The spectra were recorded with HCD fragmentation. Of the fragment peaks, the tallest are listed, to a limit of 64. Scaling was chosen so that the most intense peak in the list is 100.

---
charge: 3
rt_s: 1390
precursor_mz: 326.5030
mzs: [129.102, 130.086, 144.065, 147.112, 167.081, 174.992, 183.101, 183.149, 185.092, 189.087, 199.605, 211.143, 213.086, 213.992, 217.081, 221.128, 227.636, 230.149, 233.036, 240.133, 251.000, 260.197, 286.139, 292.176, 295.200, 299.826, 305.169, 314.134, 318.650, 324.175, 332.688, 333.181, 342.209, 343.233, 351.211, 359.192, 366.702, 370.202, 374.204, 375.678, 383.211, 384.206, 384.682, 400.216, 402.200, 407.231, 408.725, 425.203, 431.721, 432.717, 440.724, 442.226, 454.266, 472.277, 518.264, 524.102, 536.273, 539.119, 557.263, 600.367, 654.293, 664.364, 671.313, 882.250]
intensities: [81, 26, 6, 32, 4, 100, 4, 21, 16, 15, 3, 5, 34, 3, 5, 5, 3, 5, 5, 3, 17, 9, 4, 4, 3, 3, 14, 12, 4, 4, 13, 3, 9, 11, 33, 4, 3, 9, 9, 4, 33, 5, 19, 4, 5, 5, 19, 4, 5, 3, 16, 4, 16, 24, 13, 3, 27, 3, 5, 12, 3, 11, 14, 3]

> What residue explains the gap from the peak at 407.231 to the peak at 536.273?
Between the peaks lies a gap of 129.042, matching glutamate (E), for which the residue mass is 129.043.

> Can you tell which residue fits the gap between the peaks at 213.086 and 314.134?
Observed 101.048, residue mass 101.048, matched to threonine (T).

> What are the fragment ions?
- 129.102: y1-H2O
- 130.086: y1-NH3
- 147.112: y1
- 185.092: a2
- 213.086: b2
- 260.197: y2
- 286.139: b5++
- 305.169: prec-CH4SO+++
- 314.134: b3
- 324.175: y5-NH3++
- 332.688: y5++
- 343.233: y3-CH4SO
- 351.211: y6-CH4SO++
- 359.192: internal TKE
- 374.204: y6-H2O++
- 383.211: y6++
- 407.231: y3
- 408.725: y7-CH4SO++
- 425.203: b4-NH3
- 431.721: y7-H2O++
- 440.724: y7++
- 442.226: b4
- 472.277: y4-CH4SO
- 518.264: y4-H2O
- 536.273: y4
- 600.367: y5-CH4SO
- 664.364: y5

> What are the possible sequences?
PDTKEM[+15.9949]LK
Estimated probability: 0.99
Alternatives: none

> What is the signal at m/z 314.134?
m/z 314.134 = b3; the first 3 residues (PDT), charge 1+.

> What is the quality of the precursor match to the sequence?
By calculation the m/z is 326.5039, which means an error of -2.8 ppm.

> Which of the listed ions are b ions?
b2, b3, b4 and b5.